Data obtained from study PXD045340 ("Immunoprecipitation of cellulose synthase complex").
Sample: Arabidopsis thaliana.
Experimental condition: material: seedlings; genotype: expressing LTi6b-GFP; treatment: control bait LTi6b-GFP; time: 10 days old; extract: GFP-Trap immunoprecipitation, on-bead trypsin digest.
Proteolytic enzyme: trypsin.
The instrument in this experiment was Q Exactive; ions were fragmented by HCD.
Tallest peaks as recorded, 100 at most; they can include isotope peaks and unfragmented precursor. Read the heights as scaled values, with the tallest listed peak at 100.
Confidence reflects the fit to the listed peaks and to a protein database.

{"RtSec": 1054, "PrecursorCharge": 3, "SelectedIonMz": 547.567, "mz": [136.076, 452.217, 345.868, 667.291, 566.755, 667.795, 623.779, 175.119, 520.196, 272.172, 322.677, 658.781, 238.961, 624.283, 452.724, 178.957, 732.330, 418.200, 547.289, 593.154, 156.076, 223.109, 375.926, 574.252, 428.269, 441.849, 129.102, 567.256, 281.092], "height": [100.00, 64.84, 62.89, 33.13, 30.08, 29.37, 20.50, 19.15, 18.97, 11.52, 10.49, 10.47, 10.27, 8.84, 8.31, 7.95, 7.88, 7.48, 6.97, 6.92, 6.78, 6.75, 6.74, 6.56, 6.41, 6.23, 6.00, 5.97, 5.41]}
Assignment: GSYSNGGDSGDSERPR - confident, 99%
Elemental formula: C63H97N23O29; Monoisotopic mass: 1639.6823 Da; Matched intensity: 66%; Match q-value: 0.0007; Neutral mass: 1639.679 Da; Order not fixed by the main ion series: G1-Y3, G6-D8, S9-D11, S12-E13
What each peak is: immonium Y 136.076, y1 175.119, y2 272.172, y5^2 322.677, y3 428.269, y8^2 452.217, y11^2 566.755, y11^2+i 567.256, y12^2 623.779, y12^2+i 624.283, y13-NH3^2 658.781, y13^2 667.291, y13^2+i 667.795